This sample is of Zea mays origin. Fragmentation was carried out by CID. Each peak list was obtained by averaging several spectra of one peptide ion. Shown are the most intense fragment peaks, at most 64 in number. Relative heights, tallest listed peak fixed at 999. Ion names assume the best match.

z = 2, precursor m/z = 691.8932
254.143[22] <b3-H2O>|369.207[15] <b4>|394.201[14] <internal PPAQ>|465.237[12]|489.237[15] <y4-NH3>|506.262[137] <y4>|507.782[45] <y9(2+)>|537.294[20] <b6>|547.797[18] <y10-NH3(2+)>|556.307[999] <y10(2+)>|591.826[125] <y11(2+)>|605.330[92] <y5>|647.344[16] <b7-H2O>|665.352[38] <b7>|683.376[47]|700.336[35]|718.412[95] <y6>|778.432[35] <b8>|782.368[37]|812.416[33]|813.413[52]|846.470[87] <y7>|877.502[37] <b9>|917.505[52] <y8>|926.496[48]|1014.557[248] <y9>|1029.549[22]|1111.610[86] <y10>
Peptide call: LSAPPAQIVPAYR - 0.99
Calculated mass: 1381.7718 Da
Backbone bonds with an ion: 8 of 12